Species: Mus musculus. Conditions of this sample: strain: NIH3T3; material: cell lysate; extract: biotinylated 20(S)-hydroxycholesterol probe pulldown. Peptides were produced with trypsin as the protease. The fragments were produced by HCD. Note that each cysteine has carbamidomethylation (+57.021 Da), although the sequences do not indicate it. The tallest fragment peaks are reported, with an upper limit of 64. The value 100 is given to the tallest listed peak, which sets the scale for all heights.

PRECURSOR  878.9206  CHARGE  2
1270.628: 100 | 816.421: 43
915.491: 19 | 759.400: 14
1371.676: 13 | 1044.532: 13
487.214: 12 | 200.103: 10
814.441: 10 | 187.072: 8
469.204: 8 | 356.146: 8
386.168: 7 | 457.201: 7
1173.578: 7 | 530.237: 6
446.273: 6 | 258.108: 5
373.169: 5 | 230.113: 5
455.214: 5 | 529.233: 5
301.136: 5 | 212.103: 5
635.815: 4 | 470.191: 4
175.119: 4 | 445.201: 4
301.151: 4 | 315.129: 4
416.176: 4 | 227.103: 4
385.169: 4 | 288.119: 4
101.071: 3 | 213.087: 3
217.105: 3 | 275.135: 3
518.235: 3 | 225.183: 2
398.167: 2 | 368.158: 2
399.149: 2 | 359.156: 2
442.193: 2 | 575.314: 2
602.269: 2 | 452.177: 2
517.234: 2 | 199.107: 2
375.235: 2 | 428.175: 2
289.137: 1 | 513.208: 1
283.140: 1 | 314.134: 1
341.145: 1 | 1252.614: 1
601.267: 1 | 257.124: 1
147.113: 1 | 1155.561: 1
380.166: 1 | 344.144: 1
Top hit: ADAQTPEEVGPSEASLR
How sure: firm
Mods: none
Chemical formula: C72H117N21O30
Monoisotopic mass: 1755.8275 Da
Mass error: -0.5 ppm
Bonds covered: 13 of 16
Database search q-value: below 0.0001
Protein match: Vacuolar ATPase assembly protein VMA22 (Vma22, Q8VE99)
Position in protein: 86-102
Species: Mus musculus
Precursor neutral mass: 1755.827 Da
Matched peaks: y1 at 175.12 | y3 at 375.24 | y4 at 446.27 | y5 at 575.31 | y7 at 759.40 | y8 at 816.42 | y9 at 915.49 | y10 at 1044.53 | y11 at 1173.58 | y12 at 1270.63 | y12++ at 635.82 | y13 at 1371.68 | b2 at 187.07 | b3 at 258.11 | b4 at 386.17 | b5 at 487.21 | y11-H2O at 1155.56 | y12-H2O at 1252.61 | b4-H2O at 368.16 | b5-H2O at 469.20 | b5-NH3 at 470.19 | a3 at 230.11 | TP internal at 199.11 | AQ internal at 200.10 | PE internal at 227.10 | AQT-H2O internal at 283.14 | SEA internal at 288.12 | AQT internal at 301.15 | PSE internal at 314.13 | DAQ internal at 315.13 | PEE internal at 356.15 | PSEA internal at 385.17 | DAQT internal at 416.18 | PEEV internal at 455.21 | immonium Q at 101.07